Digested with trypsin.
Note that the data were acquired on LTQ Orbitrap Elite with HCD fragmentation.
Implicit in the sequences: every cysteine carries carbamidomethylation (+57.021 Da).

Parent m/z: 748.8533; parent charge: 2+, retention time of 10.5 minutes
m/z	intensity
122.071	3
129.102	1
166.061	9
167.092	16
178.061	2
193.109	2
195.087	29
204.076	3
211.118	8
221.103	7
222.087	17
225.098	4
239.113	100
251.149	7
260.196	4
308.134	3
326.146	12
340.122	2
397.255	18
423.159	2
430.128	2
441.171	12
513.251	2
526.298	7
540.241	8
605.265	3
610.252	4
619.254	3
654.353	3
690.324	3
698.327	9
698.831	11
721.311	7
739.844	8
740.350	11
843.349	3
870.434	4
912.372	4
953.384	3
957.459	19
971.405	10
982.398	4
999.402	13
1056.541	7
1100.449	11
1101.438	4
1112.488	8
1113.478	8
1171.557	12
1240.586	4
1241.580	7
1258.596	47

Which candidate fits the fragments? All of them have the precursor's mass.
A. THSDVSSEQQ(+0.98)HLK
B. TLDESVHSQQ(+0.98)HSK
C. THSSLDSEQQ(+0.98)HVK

Option: A; peptide: THSDVSSEQQ(+0.98)HLK. The matched b and y ions number 18 for A, 1 for B and 5 for C.

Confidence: 99%
Fragment assignments: 239.11 b2, 1258.60 y11, 957.46 y8, 397.26 y3, 441.17 b4, 326.15 b3, 1171.56 y10, 1100.45 b10, 740.35 p-H2O++ 13C, 698.83 y12++ 13C, 971.41 b9, 698.33 y12++, 540.24 b5, 211.12 a2, 739.84 p-H2O++, 526.30 y4, 1056.54 y9, 251.15 int. HL, 221.10 b2-H2O, 225.10 int. HS, 1240.59 y11-H2O, 260.20 y2, 870.43 y7, 610.25 b11-H2O++, 953.38 b9-H2O, 843.35 b8, 619.25 b11++, 654.35 y5, 308.13 b3-H2O, 423.16 b4-H2O, 340.12 int. HSD, 129.10 y1-H2O